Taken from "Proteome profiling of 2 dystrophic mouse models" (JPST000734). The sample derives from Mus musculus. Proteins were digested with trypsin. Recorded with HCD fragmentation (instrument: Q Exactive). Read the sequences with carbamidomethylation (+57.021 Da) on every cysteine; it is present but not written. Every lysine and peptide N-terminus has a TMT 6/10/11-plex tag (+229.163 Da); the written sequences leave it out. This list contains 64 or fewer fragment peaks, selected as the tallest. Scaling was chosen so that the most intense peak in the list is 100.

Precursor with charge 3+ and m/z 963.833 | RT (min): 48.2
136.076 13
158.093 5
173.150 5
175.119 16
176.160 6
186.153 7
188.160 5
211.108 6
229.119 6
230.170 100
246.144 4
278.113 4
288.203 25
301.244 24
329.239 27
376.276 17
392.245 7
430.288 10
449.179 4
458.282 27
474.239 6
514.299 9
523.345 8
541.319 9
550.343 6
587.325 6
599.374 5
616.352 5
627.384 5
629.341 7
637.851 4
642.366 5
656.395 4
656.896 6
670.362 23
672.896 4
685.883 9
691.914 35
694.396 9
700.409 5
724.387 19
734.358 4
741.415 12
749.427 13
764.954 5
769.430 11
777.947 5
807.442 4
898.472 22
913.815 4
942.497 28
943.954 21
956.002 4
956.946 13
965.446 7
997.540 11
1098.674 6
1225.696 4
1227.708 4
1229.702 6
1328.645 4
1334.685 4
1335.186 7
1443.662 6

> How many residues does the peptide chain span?
18 amino acid residues.

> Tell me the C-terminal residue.
The residue is lysine (K).

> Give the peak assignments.
230.170 whole tag | 301.244 a1+ | 329.239 b1+ | 376.276 y1+ | 430.288 a2+ | 458.282 b2+ | 523.345 y2+ | 541.319 b3-CH4SO+ | 599.374 y5++ | 656.395 y6++ | 656.896 y6++ M+1 | 670.362 b4-CH4SO+ | 691.914 y7++ | 724.387 y3-NH3+ | 734.358 b4+ | 741.415 y3+ | 749.427 y8++ | 769.430 b5-CH4SO+ | 898.472 b6-CH4SO+ | 942.497 precursor-CH4SO+++ | 956.002 y12-NH3++ | 997.540 b7-CH4SO+ | 1098.674 y4+ | 1328.645 b10-CH4SO+ | 1443.662 b11-CH4SO+

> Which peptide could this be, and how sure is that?
VEM(ox)EVEVSEDDANVKW(diox)FK
P(correct): 0.90

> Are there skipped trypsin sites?
The chain stayed uncut after K15, which makes 1.